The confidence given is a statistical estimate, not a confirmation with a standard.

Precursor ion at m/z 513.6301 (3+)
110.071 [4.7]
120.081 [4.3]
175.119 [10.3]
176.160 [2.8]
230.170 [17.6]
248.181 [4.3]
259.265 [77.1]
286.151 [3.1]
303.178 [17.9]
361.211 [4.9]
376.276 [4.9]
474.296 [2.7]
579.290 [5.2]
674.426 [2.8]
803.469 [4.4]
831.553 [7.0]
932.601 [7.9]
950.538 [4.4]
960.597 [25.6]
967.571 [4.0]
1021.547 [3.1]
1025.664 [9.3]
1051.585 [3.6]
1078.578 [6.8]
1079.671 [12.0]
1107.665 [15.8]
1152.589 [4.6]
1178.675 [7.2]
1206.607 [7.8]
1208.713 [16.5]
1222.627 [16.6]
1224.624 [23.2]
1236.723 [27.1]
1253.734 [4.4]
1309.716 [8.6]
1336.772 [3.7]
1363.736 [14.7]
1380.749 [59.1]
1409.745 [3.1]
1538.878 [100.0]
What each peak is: 1538.878 = prec, 960.597 = b4, 303.178 = y2, 230.170 = whole tag, 1107.665 = b5, 1079.671 = a5, 175.119 = y1, 932.601 = a4, 1178.675 = y7, 831.553 = b3, 579.290 = y4, 361.211 = b1, 120.081 = immonium F, 286.151 = y2-17, 474.296 = b2
Hits:
  (tmt)-MLK(tmt)EFEQR, 99%
Modified residues: a TMT 6/10/11-plex tag on the N-terminus and a TMT 6/10/11-plex tag on K3
Calculated mass: 1537.8692 Da
Precursor error: -0.5 ppm
Matched intensity: 43%
Backbone bonds with an ion: 7 of 7
Protein match: Trigger factor (tig, P80698)
Location: 316-323
Species: Bacillus subtilis
Residues whose order the peaks leave open: none

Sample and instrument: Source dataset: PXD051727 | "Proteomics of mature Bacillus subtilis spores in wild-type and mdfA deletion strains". Species of origin: Bacillus subtilis PY79. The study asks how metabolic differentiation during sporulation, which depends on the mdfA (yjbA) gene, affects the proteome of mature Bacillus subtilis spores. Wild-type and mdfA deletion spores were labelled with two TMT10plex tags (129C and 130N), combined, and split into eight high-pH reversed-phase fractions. Sample details: strain: PY79; material: mature spores; extract: high pH reversed-phase peptide fraction; fraction: 5. Enzyme: trypsin. The data come from Orbitrap Fusion.